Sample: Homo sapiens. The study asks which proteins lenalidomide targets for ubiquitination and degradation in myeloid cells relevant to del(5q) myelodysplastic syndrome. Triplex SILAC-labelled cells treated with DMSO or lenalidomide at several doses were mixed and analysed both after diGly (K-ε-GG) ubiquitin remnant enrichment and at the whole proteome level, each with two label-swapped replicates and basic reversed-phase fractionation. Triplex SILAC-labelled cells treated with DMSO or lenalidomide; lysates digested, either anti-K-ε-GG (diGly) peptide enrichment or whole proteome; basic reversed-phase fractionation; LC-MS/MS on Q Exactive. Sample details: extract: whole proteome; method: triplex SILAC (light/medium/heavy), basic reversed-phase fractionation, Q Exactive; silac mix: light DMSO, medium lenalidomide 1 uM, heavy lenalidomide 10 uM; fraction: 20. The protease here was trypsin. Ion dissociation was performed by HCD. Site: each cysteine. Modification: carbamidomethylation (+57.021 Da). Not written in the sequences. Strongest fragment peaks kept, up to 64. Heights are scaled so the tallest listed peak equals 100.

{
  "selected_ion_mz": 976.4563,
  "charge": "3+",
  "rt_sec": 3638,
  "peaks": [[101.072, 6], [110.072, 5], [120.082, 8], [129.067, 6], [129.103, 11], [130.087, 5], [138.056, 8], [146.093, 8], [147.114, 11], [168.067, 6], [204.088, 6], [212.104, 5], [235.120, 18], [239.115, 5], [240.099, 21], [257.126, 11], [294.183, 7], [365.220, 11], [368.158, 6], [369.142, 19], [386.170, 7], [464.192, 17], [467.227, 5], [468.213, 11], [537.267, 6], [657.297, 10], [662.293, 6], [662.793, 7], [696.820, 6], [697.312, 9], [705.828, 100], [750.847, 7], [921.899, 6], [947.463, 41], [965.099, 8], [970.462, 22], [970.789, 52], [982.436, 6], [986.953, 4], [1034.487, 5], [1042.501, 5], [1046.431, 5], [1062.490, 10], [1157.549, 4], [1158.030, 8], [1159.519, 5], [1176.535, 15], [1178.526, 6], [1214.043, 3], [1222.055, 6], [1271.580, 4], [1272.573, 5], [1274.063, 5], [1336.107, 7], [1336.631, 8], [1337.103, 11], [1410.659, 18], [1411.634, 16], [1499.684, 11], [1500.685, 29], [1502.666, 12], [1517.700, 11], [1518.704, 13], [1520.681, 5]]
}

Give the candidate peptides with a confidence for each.
QQEVETELKMWDPHNDPNAQGDAFK
Probability: 99%

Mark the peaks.
101.072 (a1); 110.072 (imm H); 120.082 (imm F); 129.103 (y1-H2O); 130.087 (y1-NH3); 147.114 (y1); 212.104 (int. PN); 235.120 (int. PH); 239.115 (b2-H2O); 240.099 (b2-NH3); 257.126 (b2); 294.183 (y2); 365.220 (y3); 368.158 (b3-H2O); 369.142 (b3-NH3); 386.170 (b3); 464.192 (int. DPHN); 467.227 (b4-H2O); 468.213 (b4-NH3); 537.267 (y5); 657.297 (y12 2+); 696.820 (y13-H2O 2+); 697.312 (b6-H2O); 705.828 (y13 2+); 750.847 (b12-NH3 2+); 921.899 (y16 2+); 947.463 (y9); 970.789 (parent-NH3 3+); 982.436 (b16-NH3 2+); 1042.501 (y18 2+); 1062.490 (y10); 1157.549 (y20 2+); 1159.519 (y11-NH3); 1176.535 (y11); 1222.055 (y21 2+); 1271.580 (y22 2+); 1336.107 (y23 2+); 1410.659 (y13); 1499.684 (b12-H2O); 1500.685 (b12-NH3); 1517.700 (b12); 1518.704 (b12 13C)

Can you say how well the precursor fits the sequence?
Against the calculated m/z of 976.4470, the error is +9.5 ppm.

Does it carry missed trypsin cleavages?
Cleavage did not occur after K9; the total is 1.

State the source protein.
U1 small nuclear ribonucleoprotein 70 kDa (SNRNP70, P08621), residues 79 to 103.

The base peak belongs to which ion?
m/z 705.828 is identified as y13 2+, representing the last 13 residues (PHNDPNAQGDAFK), charge 2+.